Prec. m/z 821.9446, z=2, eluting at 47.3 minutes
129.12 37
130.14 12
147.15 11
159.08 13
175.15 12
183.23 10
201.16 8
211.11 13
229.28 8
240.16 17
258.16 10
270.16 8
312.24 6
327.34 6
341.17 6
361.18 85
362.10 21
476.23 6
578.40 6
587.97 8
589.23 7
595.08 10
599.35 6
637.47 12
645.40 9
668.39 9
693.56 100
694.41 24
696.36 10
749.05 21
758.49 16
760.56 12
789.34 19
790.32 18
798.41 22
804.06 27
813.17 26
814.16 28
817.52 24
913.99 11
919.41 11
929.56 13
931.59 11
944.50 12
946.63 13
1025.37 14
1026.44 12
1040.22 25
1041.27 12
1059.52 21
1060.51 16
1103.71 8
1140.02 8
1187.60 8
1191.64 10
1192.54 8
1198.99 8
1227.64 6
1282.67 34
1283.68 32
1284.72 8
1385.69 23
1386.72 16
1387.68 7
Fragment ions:
159.08,imm. W
175.15,y1
240.16,b2-18
258.16,b2
327.34,a3
361.18,y2
362.10,y2 iso1
476.23,y3
589.23,y4
693.56,y11(2+)
749.05,y12-18(2+)
798.41,y6-17
813.17,precursor-18(2+)
944.50,y7
1059.52,y8
1060.51,y8 iso1
1187.60,y9
1282.67,b11
1283.68,b11 iso1
1385.69,y11
1386.72,y11 iso1
Call: KEPTKDELLLDWR - very high, 99%
Modifications: none
Mass error: +1.2 ppm
Share of listed intensity explained: 48%
Bonds covered: 8 of 12
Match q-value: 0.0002
From protein: Ubiquitin carboxyl-terminal hydrolase 19 (Usp19, Q3UJD6)
Residues: 47-59
Protein's organism: Mus musculus

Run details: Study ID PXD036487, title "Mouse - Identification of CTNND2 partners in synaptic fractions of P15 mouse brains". Sample: Mus musculus. Sample details: strain: Swiss; material: brain synaptic membrane fraction; time: postnatal day 15. The enzyme used for digestion was trypsin. Mass spectrometer Orbitrap Fusion, fragmentation HCD. The fragment scans are low resolution (about ±0.5 m/z).